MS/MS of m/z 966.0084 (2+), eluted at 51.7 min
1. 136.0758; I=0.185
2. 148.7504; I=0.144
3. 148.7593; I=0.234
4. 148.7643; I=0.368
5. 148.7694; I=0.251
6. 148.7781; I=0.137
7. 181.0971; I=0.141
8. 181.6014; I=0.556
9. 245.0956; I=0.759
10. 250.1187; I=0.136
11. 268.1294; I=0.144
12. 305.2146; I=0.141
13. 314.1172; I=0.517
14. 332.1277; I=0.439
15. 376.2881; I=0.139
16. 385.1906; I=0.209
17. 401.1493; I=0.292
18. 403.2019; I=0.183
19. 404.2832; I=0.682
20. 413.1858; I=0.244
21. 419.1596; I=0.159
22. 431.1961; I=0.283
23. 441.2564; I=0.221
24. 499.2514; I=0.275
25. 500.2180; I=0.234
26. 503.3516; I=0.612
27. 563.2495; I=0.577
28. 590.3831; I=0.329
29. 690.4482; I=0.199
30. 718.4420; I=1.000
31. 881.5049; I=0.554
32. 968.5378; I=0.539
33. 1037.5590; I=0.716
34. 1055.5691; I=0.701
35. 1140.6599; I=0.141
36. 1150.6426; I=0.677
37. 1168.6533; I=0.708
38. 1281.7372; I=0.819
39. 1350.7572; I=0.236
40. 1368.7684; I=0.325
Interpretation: [+304.2071]-VVSQYSSLLSPM[+15.9949]SVN (95%)
Monoisotopic mass: 1930.0042 Da
Precursor error: -1.0 ppm
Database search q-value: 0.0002
Precursor neutral mass: 1930.002 Da
Peptide ends: one end was not made by the enzyme
Order taken from the database: P11-N15
Peak annotations:
563.2495 y5
404.2832 b1 +[+304.2071]-V
503.3516 b2 +V
590.3831 b3 +S
718.4420 b4 +Q
881.5049 b5 +Y
968.5378 b6 +S
1055.5691 b7 +S
1168.6533 b8 +L
1281.7372 b9 +L
1368.7684 b10 +S
499.2514 y5-CH4SO
1037.5590 b7-H2O
1150.6426 b8-H2O
1350.7572 b10-H2O
376.2881 a1
690.4482 a4
1140.6599 a8
245.0956 int(PM[+15.9949])
314.1172 int(SPM[+15.9949]-H2O)
332.1277 int(SPM[+15.9949])
419.1596 int(SPM[+15.9949]S)
431.1961 int(PM[+15.9949]SV)
136.0758 imm(Y)
305.2146 intact tag

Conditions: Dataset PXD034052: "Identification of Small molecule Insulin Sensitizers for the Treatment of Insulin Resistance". Taxon: Mus musculus. The study develops a luminescence-based high-throughput assay for GLUT4 translocation and identifies a small-molecule insulin sensitizer that acts through Unc119 proteins, independently of PPAR. Proteomics samples were TMTpro 16-plex labelled, pooled and fractionated, so each run holds a mix of conditions. Conditions of this sample: multiplex: pooled TMTpro-16plex channels of mixed experimental conditions. Protein digestion was performed with trypsin. These are HCD spectra acquired on Orbitrap Eclipse.